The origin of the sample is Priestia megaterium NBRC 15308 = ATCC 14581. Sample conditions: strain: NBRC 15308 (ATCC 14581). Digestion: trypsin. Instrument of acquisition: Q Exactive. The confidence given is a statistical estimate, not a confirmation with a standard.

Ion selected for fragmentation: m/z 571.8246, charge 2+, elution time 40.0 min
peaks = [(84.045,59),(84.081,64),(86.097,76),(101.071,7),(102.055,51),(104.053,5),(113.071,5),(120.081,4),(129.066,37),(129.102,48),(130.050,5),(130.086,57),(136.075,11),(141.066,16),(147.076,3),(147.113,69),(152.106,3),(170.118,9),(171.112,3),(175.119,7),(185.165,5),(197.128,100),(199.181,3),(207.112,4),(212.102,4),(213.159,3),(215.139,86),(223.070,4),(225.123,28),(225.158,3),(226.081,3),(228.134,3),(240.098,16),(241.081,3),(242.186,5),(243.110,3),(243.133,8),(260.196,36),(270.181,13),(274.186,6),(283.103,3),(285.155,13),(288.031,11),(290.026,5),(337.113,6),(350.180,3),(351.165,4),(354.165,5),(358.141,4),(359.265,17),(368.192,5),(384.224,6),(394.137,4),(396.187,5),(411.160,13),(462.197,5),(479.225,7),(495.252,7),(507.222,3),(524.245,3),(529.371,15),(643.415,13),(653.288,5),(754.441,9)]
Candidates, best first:
  ELEQNGLVIK (firm, 99%)
Modified residues: none
Molecular formula: C50H87N13O17
Calculated monoisotopic mass: 1141.6343 Da
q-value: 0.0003
Organism: Priestia megaterium
Measured neutral mass: 1141.635 Da
Order taken from the database: E1-L2, E3-Q4, G6-L7
What each peak is:
ion	m/z
y1	147.113
y2	260.196
y3	359.265
y5	529.371
y6	643.415
b2	243.133
y1-H2O	129.102
y1-NH3	130.086
y2-H2O	242.186
y7-NH3	754.441
b2-H2O	225.123
b3-H2O	354.165
b6-H2O	653.288
a1	102.055
a2	215.139
internal-GL	171.112
internal-LV-CO	185.165
internal-LV	213.159
internal-QN	243.110
internal-GLV	270.181
internal-NGL	285.155
internal-NGLV	384.224
immonium E-H2O	84.045
immonium K-NH3	84.081
immonium L/I	86.097
immonium Q	101.071